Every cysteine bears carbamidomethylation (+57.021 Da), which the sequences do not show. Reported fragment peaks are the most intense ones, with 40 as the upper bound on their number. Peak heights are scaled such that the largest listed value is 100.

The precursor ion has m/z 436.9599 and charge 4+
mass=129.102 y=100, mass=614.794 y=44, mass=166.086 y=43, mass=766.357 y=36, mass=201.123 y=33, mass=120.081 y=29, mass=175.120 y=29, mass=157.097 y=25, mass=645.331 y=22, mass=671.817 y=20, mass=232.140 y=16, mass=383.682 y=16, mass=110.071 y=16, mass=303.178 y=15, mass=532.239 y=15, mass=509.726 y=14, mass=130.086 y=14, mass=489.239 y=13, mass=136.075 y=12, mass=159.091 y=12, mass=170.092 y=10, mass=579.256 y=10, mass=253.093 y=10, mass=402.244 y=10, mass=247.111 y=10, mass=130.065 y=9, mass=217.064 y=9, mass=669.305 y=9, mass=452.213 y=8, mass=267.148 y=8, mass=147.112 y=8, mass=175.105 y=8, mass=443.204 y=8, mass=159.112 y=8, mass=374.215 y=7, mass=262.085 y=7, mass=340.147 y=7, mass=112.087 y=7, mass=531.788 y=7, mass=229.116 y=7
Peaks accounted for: 175.120 [y1], 232.140 [y2], 669.305 [y7], 766.357 [y8], 383.682 [y8^2], 452.213 [y9^2], 509.726 [y10^2], 614.794 [y12^2], 671.817 [y13^2], 157.097 [b2], 129.102 [a2], 201.123 [internal-ID-28], 229.116 [internal-ID], 247.111 [internal-VM[+15.9949]], 253.093 [internal-DH], 262.085 [internal-M[+15.9949]N], 110.071 [Imm-H], 112.087 [Imm-R-17]
Proposed sequence: GVVM[+15.9949]NPIDHPHGGGEGR, 0.99
Calculated mass: 1743.8111 Da | Error: -0.3 ppm | Bonds covered: 9 of 16 | Source protein: Large ribosomal subunit protein uL2c (rpl2, P06378) | Residues: 222-238 | Neutral mass: 1743.810 Da | Order not fixed by the main ion series: G1-V2, V3-M4, P6-I7, H11-E15

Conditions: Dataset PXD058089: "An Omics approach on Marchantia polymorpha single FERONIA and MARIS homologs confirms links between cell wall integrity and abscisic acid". The sample derives from Marchantia polymorpha. Conditions of this sample: run type: fraction series; material: thallus with rhizoids; pooled conditions: Tak-1, Tak-2, Mpfer-1, Mpmri-1; extract: strong cation exchange fractionation; fraction: SCX fraction 8. Proteins were subjected to digestion with trypsin. MS instrument: Q Exactive Plus | fragmentation: HCD.